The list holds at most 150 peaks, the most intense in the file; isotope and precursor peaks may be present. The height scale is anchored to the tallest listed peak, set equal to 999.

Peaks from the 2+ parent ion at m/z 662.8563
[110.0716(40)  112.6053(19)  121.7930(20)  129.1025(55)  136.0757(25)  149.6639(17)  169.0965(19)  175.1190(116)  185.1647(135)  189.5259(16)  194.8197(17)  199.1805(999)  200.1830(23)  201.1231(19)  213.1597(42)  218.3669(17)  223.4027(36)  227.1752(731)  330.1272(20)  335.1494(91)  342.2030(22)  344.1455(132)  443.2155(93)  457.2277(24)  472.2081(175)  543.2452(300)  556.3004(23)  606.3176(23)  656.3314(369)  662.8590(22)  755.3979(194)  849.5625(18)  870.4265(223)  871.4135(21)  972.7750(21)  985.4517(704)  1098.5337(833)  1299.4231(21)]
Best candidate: ILIDDVLAHC[Carbamidomethyl]R
Confidence: confident
Lower-ranked matches: none close
Molecular formula: C57H97N17O17S
Calculated monoisotopic mass: 1323.6969 Da
Precursor error: +0.9 ppm
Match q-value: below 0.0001
Protein: HEPN domain-containing protein (NVIE_1886, A0A060HHL9)
Taxon: Nitrososphaera viennensis
Observed mass: 1323.698 Da
Order taken from the database: none
Matched peaks:
| m/z | ion |
|---|---|
| 175.1190 | y1 |
| 335.1494 | y2 |
| 472.2081 | y3 |
| 543.2452 | y4 |
| 656.3314 | y5 |
| 755.3979 | y6 |
| 870.4265 | y7 |
| 985.4517 | y8 |
| 1098.5337 | y9 |
| 606.3176 | y10++ |
| 227.1752 | b2 |
| 199.1805 | a2 |
| 662.8590 | parent++ |
| 185.1647 | VL-CO internal |
| 213.1597 | VL internal |
| 330.1272 | DDV internal |
| 342.2030 | LID internal |
| 344.1455 | IDD internal |
| 443.2155 | IDDV internal |
| 457.2277 | LIDD internal |
| 110.0716 | imm H |
| 200.1830 | a2 isotope |

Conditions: The sample was obtained from Nitrososphaera viennensis EN76. Experimental condition: strain: EN76; material: cells; treatment: copper limitation (TETA chelator); time: 13 days; extract: TRIzol protein extract. The digesting enzyme was trypsin. Measured on Q Exactive Plus. Charge deconvolution was applied to those fragments whose charge was readable.